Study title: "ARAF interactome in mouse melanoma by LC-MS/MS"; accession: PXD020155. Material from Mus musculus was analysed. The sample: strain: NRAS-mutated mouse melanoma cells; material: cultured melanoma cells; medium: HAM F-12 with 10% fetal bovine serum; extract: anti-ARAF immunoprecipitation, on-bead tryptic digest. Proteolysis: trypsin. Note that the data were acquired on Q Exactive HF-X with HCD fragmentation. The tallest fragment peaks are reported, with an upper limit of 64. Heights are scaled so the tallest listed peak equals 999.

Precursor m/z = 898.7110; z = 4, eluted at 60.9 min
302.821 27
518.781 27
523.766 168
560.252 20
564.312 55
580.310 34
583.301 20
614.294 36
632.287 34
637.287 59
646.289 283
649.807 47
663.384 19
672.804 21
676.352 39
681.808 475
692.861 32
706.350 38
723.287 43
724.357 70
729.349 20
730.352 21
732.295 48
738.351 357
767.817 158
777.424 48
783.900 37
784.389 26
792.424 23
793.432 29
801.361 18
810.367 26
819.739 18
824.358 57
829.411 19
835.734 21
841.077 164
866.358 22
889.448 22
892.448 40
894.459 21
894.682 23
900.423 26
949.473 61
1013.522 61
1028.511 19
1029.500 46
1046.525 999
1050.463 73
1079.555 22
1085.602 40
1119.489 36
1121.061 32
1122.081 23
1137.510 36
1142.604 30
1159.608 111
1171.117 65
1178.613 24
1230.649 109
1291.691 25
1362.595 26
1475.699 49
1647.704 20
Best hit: TDHGRDKLIESVSQPSENHGILVSNITESLSTK [possible]
Precursor neutral mass: 3590.815 Da
Peaks accounted for: 1079.555 is y(10) | 1178.613 is y(11) +V | 1291.691 is y(12) +L | 1013.522 is y(19)++ | 1121.061 is y(21)++ +SQ | 518.781 is b(9)++ | 583.301 is b(10)++ +E | 676.352 is b(12)++ +SV | 783.900 is b(14)++ +SQ | 894.459 is precursor-NH3++++